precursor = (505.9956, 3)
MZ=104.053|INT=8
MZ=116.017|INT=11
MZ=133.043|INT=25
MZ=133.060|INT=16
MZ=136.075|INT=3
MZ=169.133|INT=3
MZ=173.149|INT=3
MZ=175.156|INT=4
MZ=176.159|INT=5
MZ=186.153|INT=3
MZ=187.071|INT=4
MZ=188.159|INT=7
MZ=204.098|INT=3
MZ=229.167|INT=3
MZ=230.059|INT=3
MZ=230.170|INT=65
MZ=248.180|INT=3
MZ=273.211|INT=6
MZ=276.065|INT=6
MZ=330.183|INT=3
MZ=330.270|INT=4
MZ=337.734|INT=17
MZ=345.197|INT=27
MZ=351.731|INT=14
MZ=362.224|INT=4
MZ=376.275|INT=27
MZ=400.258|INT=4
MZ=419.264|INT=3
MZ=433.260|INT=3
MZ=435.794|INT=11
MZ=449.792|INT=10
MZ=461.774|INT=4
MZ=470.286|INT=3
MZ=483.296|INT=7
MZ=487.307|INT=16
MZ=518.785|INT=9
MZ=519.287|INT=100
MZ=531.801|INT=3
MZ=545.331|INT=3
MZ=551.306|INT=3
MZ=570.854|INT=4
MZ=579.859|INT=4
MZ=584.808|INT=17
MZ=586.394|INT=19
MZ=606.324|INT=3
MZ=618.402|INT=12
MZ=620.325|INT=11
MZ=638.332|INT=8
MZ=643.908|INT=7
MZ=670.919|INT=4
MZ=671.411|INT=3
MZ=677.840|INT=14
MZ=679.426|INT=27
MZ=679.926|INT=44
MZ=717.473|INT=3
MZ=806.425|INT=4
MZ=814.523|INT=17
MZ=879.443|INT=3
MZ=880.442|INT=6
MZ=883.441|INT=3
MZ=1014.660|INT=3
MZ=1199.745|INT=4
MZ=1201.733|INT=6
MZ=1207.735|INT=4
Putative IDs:
1. (tmt)-DK(tmt)PVLEK(tmt): 0.98
Molecular formula: C61[13C]12H125N12[15N]3O18
Error: +0.6 ppm
Intensity explained: 32%
Protein match: Albumin (ALB, P49822)
Position in protein: 304-310
Species: Canis lupus
Observed mass: 1514.965 Da
What each peak is:
whole tag: 230.170
y1+: 376.275
b1+: 345.197
y6++: 586.394
y5+: 814.523
y2-H2O+: 487.307
b2++: 351.731
y3+: 618.402
b4++: 449.792
b6++: 570.854
b3++: 400.258
y4+: 717.473

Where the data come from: This sample is of Canis lupus familiaris origin. Recorded for this sample: material: cerebrospinal fluid. Enzyme used for proteolysis: trypsin. Data acquired on Q Exactive Plus.